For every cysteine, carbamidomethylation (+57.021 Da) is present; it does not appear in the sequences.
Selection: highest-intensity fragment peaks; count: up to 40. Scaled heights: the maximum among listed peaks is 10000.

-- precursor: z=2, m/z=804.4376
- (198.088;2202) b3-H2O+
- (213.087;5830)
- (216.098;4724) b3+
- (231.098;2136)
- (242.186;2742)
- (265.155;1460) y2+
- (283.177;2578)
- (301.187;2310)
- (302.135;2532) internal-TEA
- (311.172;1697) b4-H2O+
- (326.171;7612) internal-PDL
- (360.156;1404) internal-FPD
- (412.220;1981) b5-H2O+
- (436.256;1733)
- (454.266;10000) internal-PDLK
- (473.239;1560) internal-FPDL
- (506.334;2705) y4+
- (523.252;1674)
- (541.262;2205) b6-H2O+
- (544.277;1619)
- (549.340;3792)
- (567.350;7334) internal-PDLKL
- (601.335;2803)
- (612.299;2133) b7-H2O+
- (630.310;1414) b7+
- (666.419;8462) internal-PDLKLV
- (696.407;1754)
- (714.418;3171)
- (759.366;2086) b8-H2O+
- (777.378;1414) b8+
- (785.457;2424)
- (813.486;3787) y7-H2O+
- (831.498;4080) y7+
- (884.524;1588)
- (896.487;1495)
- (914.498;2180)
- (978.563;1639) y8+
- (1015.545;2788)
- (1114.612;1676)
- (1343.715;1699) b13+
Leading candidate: AGSLTEAFPDLKLVF
Estimated confidence: strong, 90%
Modified residues: none
Elemental formula: C76H118N16O22
Explained intensity: 63%
Backbone bonds with an ion: 5 of 14
Source protein: Nucleolar protein 56 (nol-56, Q21276)
Location: 103-117
Protein's organism: Caenorhabditis elegans
Observed mass: 1606.861 Da

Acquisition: Organism: Caenorhabditis elegans. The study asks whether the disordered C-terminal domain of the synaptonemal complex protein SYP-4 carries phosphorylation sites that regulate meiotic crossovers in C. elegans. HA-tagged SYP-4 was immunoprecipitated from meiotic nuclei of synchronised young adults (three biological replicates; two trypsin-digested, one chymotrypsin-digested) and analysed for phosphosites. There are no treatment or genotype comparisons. Conditions of this sample: strain: syp-4::ha(ie29); gfp::cosa-1(meIs8); genotype: HA-tagged SYP-4, GFP-tagged COSA-1; material: meiotic nuclei from germline; time: young adult (48 hours after L1); medium: peptone-enriched nematode growth medium with E. coli OP50; treatment: bait: anti-HA antibody (SYP-4::HA); extract: anti-HA immunoprecipitation, in-gel digestion. Enzymatic digestion was performed using chymotrypsin.